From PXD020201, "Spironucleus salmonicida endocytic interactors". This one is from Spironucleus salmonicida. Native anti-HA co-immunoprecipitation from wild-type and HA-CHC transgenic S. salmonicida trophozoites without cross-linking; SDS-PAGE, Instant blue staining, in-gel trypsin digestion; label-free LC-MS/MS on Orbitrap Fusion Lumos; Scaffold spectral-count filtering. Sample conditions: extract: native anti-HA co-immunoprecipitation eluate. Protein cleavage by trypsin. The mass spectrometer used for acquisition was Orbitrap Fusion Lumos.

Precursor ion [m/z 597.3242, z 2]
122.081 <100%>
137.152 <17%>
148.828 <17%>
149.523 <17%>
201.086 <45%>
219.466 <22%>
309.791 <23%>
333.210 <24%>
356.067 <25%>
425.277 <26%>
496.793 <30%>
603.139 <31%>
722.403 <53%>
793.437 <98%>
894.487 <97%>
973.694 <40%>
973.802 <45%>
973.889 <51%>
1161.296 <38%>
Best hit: EAVTAFEIVSK, very strong, 99%
PTMs: none; Molecular formula: C54H88N12O18; Precursor error: -0.1 ppm; Intensity explained: 40%; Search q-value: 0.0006; Protein match: Dpy-30 motif-containing protein (SS50377_16446, V6LSQ8); Position in protein: 78-88; Precursor neutral mass: 1192.634 Da; Stretches of unproven order: E1-A2, F6-I8, V9-K11
What each peak is: b(2) 201.09 | y(3) 333.21 | y(6) 722.40 | y(7) 793.44 | y(8) 894.49